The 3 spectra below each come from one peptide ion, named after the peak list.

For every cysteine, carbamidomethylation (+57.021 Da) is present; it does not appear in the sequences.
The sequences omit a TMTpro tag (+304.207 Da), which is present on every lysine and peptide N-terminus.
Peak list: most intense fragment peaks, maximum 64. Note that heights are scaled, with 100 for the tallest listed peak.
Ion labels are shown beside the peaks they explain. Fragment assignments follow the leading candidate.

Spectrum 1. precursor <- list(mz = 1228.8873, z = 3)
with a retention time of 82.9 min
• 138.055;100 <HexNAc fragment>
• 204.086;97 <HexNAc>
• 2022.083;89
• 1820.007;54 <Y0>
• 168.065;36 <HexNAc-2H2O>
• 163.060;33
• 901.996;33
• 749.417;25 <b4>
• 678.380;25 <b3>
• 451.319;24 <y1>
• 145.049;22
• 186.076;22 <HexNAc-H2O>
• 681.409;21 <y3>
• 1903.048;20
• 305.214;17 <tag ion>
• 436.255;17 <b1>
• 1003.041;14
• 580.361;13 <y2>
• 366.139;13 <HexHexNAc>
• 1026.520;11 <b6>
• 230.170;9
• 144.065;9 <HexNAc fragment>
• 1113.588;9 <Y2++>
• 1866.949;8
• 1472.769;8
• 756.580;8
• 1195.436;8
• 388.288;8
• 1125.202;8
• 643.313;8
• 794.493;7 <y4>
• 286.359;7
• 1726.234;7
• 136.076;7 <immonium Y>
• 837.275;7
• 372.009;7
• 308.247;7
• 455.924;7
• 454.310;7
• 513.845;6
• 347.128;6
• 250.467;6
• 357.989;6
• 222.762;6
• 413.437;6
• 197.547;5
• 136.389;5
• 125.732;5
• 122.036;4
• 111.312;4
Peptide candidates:
- MLEAYN(HexNAc2Hex9)LTEK 0.90
Protein match: Collagen alpha-1(XII) chain (Col12a1, Q60847) | Order not fixed by the main ion series: L2-E3, Y5-N6

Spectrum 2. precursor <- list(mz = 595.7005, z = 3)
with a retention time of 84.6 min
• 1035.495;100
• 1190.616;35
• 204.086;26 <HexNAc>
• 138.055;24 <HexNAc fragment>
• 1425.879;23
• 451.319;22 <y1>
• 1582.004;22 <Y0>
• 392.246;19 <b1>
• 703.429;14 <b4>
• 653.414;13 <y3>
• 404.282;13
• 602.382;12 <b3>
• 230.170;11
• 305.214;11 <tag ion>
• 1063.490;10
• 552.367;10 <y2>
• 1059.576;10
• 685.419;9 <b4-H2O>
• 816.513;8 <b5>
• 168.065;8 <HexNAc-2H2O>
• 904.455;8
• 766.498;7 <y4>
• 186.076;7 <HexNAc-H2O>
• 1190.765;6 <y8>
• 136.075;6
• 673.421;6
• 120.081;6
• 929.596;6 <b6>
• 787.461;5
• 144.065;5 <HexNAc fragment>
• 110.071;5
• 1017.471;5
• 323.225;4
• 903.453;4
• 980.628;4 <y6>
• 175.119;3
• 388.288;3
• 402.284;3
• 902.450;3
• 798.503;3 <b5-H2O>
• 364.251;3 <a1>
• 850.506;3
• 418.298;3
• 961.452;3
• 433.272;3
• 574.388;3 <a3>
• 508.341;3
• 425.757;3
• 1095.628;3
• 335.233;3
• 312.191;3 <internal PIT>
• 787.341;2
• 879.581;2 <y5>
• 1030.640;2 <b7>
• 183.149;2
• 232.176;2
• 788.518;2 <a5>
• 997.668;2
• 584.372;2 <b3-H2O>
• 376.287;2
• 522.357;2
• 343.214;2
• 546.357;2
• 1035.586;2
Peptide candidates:
- SPITIITTK with O-linked sugar of composition HexNAc1 (+203.079 Da); the site is not settled 0.90

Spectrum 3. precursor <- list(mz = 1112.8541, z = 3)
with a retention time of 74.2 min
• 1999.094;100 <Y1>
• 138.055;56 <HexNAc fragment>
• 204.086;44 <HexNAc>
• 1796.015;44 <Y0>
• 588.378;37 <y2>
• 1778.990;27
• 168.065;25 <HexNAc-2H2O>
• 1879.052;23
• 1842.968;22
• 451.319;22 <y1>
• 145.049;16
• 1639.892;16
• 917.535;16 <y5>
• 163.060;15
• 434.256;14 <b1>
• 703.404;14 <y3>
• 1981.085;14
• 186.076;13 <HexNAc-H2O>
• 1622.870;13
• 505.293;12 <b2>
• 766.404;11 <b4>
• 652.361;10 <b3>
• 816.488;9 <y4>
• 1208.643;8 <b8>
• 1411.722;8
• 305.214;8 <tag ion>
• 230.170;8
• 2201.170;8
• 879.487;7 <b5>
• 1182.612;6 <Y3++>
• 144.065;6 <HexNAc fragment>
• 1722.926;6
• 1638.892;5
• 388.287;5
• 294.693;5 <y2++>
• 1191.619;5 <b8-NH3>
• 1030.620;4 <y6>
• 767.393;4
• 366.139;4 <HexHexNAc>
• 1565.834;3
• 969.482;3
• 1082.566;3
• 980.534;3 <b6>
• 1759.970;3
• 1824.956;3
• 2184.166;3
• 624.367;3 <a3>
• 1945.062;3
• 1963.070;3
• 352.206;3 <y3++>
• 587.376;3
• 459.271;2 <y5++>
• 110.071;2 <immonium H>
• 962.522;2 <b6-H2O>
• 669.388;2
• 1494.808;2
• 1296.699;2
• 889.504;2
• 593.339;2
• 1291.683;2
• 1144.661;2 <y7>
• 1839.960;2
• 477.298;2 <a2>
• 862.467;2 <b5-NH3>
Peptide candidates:
- EAFN(HexNAc2Hex7)ITLDHK 0.90
Protein match: Procollagen-lysine,2-oxoglutarate 5-dioxygenase 2 (Plod2, Q9R0B9) | Order not fixed by the main ion series: none

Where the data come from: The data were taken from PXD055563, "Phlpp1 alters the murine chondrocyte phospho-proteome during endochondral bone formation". The material is from Mus musculus. Recorded for this sample: material: chondrocytes; extract: total protein (unenriched); fraction: 05. The enzyme used for digestion was trypsin. The instrument in this experiment was Orbitrap Fusion Lumos.